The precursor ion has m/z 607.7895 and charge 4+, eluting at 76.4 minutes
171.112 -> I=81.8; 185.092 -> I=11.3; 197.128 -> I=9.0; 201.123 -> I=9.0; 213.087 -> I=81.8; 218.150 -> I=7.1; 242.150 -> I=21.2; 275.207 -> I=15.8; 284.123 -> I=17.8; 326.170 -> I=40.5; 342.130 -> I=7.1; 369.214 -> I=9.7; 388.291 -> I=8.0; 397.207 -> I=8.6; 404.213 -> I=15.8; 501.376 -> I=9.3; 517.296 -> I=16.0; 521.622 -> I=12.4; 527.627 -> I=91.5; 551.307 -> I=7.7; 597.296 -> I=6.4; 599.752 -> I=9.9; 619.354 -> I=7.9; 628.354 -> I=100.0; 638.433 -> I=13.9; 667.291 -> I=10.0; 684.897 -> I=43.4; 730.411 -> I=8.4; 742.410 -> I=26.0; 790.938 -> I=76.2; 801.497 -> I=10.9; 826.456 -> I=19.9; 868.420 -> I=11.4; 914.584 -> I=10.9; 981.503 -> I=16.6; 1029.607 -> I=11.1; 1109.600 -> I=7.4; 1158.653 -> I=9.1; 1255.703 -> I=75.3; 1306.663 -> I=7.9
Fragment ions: 218.150 -> y2+ +AK; 404.213 -> y4+ +GE; 517.296 -> y5+ +L; 730.411 -> y7+ +NV; 201.123 -> y2-NH3+
Candidates: {"NGFIQSLKDDPSQS[Phospho]TNVLGEAK": "speculative", "NGFIQSLKDDPS[Phospho]QSTNVLGEAK": "speculative", "NGFIQS[Phospho]LKDDPSQSTNVLGEAK": "speculative", "NGFIQSLKDDPSQST[Phospho]NVLGEAK": "speculative"}
Positional isomers that this scan does not fully resolve.
Observed mass: 2427.129 Da

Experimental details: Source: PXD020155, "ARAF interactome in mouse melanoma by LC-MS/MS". Biological source: Mus musculus. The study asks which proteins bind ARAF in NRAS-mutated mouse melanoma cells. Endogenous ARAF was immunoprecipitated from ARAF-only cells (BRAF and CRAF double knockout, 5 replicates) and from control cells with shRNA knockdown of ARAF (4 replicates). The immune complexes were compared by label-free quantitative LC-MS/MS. Proteins were subjected to digestion with trypsin. Recorded with HCD fragmentation (instrument: Q Exactive HF-X).